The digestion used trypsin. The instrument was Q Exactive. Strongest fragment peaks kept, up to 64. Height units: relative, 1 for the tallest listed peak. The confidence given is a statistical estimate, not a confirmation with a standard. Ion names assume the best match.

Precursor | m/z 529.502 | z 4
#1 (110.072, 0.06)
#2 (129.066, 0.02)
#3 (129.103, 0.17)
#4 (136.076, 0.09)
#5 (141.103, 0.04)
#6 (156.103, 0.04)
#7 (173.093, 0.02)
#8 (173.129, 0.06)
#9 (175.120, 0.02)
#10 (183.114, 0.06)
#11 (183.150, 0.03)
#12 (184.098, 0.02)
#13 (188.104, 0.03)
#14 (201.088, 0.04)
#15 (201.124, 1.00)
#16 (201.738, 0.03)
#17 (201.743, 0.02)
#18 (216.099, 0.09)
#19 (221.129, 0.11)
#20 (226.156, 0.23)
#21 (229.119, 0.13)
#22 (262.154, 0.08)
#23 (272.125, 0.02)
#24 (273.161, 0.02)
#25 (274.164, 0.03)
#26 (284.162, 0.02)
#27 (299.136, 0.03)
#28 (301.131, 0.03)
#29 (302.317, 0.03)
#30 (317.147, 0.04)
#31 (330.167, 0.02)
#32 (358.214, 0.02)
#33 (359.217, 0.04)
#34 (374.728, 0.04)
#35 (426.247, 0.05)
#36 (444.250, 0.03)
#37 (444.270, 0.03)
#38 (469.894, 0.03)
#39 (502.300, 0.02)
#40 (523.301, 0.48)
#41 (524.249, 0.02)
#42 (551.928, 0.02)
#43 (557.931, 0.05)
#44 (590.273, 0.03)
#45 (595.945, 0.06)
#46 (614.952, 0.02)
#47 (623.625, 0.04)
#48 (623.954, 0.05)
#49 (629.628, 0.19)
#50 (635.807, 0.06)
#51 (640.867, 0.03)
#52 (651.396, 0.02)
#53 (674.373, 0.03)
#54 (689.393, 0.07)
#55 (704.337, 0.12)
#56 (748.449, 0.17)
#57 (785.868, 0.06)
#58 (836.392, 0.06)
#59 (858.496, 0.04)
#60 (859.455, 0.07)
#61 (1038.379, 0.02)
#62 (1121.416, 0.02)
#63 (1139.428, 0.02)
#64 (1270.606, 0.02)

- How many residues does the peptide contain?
  Its length is 18 residues.

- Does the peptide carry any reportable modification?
  Yes. Modification entry: carbamidomethylation on C8 and carbamidomethylation on C9.

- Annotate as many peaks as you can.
  426.247 → y4
523.301 → y5
262.154 → y5^2+
651.396 → y6
748.449 → y7
374.728 → y7^2+
1270.606 → y11
635.807 → y11^2+
704.337 → y12^2+
469.894 → y12^3+
785.868 → y13^2+
524.249 → y13^3+
836.392 → y14^2+
557.931 → y14^3+
595.945 → y15^3+
629.628 → y16^3+
229.119 → b2
330.167 → b3
201.124 → a2
188.104 → int(TN-CO)
216.099 → int(TN)
226.156 → int(PK)
299.136 → int(TNT-H2O)
301.131 → int(YH)
317.147 → int(TNT)
110.072 → imm(H)
136.076 → imm(Y)

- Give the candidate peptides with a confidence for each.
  {"DLTNTYHC[Carbamidomethyl]C[Carbamidomethyl]TTPKPGPRP": "99%"}

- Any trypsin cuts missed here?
  No missed sites.

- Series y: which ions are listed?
  y4, y5, y6, y7, y11, y12, y13, y14, y15 and y16.